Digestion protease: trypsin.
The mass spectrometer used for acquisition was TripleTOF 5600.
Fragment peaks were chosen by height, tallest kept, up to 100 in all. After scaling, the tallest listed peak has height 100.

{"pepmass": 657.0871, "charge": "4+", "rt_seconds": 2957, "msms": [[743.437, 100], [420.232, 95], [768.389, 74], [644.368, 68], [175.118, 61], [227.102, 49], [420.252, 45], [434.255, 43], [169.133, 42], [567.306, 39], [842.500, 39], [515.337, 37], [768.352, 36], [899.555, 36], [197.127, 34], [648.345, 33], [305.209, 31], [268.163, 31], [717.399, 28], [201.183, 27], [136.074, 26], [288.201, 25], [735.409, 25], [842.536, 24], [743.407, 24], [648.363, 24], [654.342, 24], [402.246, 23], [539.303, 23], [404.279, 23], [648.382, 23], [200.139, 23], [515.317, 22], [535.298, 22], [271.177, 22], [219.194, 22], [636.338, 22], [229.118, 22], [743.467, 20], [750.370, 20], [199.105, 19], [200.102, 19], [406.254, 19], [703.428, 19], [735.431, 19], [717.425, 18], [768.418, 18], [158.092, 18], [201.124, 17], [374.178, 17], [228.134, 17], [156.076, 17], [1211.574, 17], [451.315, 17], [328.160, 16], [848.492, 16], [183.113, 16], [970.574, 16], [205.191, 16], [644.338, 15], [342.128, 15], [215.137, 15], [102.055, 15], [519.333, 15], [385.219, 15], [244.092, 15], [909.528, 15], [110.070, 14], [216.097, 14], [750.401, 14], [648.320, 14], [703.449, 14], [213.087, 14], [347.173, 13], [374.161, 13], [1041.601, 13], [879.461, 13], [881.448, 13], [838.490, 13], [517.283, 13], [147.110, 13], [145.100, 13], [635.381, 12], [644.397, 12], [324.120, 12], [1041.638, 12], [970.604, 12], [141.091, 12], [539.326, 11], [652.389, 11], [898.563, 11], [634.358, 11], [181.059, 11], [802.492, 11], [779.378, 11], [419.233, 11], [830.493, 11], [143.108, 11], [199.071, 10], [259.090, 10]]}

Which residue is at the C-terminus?
R, arginine.

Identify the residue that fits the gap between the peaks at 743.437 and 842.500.
They sit 99.063 apart, and that matches valine (V) (residue mass 99.068).

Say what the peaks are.
| m/z | ion |
|---|---|
| 102.055 | imm. E |
| 158.092 | y1-17 |
| 175.118 | y1 |
| 271.177 | y2-17 |
| 288.201 | y2 |
| 305.209 | intact tag |
| 324.120 | DPE-18 internal |
| 342.128 | DPE internal |
| 385.219 | y3-17 |
| 402.246 | y3 |
| 420.232 | b1 |
| 515.337 | y4 |
| 539.303 | a2 |
| 567.306 | b2 |
| 636.338 | b3-18 |
| 644.368 | y5 |
| 654.342 | b3 |
| 743.437 | y6 |
| 750.370 | b4-18 |
| 768.389 | b4 |
| 842.500 | y7 |
| 970.574 | y8 |
| 1041.601 | y9 |
| 1211.574 | b8 |

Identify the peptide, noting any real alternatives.
(itraq8)-DFSNLSQDPEFAQVVELNLR
Match probability: 0.99

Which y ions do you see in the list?
y1, y2, y3, y4, y5, y6, y7, y8 and y9.

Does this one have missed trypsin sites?
Zero missed sites.